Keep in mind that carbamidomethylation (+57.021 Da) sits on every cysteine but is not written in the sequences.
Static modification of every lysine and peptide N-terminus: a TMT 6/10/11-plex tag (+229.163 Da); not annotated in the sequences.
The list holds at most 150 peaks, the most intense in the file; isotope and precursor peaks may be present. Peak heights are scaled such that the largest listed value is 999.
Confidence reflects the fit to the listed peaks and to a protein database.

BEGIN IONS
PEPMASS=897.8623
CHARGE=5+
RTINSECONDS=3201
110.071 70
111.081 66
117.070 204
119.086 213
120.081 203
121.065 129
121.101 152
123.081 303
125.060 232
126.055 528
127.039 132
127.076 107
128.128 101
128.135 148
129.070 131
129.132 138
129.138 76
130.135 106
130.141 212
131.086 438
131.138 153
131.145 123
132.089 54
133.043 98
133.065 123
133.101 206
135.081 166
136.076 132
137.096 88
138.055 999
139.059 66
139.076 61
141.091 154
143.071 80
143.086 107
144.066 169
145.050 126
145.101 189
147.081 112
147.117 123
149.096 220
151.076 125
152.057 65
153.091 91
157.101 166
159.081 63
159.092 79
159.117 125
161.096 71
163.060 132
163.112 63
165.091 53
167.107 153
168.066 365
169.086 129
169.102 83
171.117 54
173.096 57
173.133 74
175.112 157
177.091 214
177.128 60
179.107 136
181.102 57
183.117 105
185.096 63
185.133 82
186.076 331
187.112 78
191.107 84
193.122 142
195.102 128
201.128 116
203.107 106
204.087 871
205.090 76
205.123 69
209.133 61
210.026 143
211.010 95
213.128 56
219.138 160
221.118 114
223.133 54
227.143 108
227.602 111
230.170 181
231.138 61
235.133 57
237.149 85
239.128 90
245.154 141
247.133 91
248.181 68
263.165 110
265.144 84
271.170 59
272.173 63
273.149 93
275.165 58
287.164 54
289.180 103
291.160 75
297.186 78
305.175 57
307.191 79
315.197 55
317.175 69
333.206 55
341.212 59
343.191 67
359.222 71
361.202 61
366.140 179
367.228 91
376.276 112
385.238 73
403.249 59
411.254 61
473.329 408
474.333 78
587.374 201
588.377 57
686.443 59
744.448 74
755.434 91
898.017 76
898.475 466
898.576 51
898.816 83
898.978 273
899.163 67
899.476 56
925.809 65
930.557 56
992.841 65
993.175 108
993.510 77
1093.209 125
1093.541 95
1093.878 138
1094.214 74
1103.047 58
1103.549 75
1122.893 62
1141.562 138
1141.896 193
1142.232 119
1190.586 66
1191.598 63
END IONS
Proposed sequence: HVFGQPAKADQCYEDVRVSQTTWDSGFCAVNPK (fairly high, 90%)
PTMs: only the fixed ones; Monoisotopic mass: 4484.2250 Da; Intensity explained: 19%; Cleavages seen: 9 of 32; Source protein: Coronin-1A (Coro1a, O89053); Organism: Mus musculus; Observed mass: 4484.275 Da
Fragment annotation:
Imm-H: 110.07
Imm-F: 120.08
tag reporter: 128.13
tag reporter: 128.14
tag reporter: 129.13
tag reporter: 129.14
tag reporter: 130.14
tag reporter: 130.14
tag reporter: 131.14
tag reporter: 131.15
Imm-C(cam): 133.04
Imm-Y: 136.08
Imm-W: 159.09
cleaved tag: 230.17
b1: 367.23
y1: 376.28
y2: 473.33
y2 isotope: 474.33
y3: 587.37
y3 isotope: 588.38
y4: 686.44
b10^2: 755.43
b22^3: 992.84
b22^3 isotope: 993.18
b22^3 2nd isotope: 993.51
b24^3: 1093.21
b24^3 isotope: 1093.54
b24^3 2nd isotope: 1093.88
b24^3 3rd isotope: 1094.21
b15^2: 1103.05
b15^2 isotope: 1103.55

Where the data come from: The sample comes from Mus musculus. This study builds a tissue-resolved N-glycoproteome and proteome atlas of adult male and female C57BL/6N mice across 19 tissues to find sex-linked glycosylation differences. For each tissue, digests from five male and five female mice plus a pooled reference were TMT11plex-labelled, then analysed as HILIC-enriched glycopeptide and unenriched peptide fractions. Conditions of this sample: strain: C57BL/6N; material: small intestine; extract: glycopeptide enriched (ZIC-HILIC); sex: 5 male and 5 female mice plus pooled reference in one TMT set. Protease: trypsin. Setup: Orbitrap Exploris 240, HCD.